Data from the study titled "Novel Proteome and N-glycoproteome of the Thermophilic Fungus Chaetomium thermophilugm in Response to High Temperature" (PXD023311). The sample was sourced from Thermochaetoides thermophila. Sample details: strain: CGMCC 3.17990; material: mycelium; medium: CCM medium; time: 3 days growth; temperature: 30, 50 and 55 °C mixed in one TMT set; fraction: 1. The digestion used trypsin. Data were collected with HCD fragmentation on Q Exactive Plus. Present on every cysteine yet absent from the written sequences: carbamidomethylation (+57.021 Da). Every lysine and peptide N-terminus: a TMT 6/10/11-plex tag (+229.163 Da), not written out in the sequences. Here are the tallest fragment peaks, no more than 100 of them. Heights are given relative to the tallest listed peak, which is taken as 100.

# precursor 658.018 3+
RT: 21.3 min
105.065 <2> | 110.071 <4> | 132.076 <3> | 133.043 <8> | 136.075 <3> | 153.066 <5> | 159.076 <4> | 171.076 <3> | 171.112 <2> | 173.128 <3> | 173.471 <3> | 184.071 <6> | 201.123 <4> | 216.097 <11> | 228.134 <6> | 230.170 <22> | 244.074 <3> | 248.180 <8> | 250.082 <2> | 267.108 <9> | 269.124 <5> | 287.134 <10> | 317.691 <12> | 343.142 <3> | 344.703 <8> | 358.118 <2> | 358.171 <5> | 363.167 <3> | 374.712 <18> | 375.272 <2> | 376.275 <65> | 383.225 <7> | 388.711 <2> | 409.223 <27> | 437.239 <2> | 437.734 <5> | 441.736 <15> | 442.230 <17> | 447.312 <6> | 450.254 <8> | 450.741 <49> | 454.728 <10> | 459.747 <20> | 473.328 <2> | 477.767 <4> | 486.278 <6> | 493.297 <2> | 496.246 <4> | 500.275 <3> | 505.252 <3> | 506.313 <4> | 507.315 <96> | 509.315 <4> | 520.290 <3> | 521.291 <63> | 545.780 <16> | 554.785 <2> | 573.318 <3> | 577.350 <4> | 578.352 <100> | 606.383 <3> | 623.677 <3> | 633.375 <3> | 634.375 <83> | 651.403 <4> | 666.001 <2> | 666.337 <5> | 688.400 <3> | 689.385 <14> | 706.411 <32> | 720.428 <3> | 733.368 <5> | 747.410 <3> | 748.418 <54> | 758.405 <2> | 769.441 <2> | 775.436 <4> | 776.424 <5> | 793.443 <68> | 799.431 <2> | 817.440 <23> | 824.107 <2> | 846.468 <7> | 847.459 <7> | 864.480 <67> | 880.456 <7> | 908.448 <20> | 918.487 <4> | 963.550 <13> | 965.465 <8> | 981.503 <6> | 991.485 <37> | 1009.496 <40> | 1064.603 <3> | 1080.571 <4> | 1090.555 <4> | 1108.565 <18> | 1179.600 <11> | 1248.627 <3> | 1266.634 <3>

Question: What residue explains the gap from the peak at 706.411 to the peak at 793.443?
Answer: The gap equals 87.032 and corresponds to serine (S), which has a residue mass of 87.032.

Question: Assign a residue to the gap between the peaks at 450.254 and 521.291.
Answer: Gap: 71.037 | Match: alanine (A) | Residue mass: 71.037

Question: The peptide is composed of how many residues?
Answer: It has 14 residues.

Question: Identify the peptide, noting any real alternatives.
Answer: GYALNCTVASQAMK
Probability: 0.99

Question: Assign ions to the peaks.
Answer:
m/z 376.275: y1
m/z 507.315: y2
m/z 578.352: y3
m/z 706.411: y4
m/z 793.443: y5
m/z 864.480: y6
m/z 963.550: y7
m/z 1064.603: y8
m/z 450.254: b2
m/z 521.291: b3
m/z 634.375: b4
m/z 748.418: b5
m/z 908.448: b6
m/z 1009.496: b7
m/z 1108.565: b8
m/z 1179.600: b9
m/z 1266.634: b10
m/z 688.400: y4-H2O
m/z 689.385: y4-NH3
m/z 775.436: y5-H2O
m/z 776.424: y5-NH3
m/z 388.711: y5-NH3^2
m/z 846.468: y6-H2O
m/z 847.459: y6-NH3
m/z 991.485: b7-H2O
m/z 1090.555: b8-H2O
m/z 1248.627: b10-H2O
m/z 493.297: a3
m/z 606.383: a4
m/z 720.428: a5
m/z 880.456: a6
m/z 981.503: a7
m/z 1080.571: a8
m/z 159.076: int(AS)
m/z 171.112: int(VA)
m/z 173.128: int(TV-CO)
m/z 201.123: int(TV)
m/z 216.097: int(SQ)
m/z 228.134: int(LN)
m/z 269.124: int(ASQ-H2O)
m/z 287.134: int(ASQ)
m/z 358.171: int(ASQA)
m/z 133.043: immonium C(cam)
m/z 136.075: immonium Y
m/z 230.170: tag ion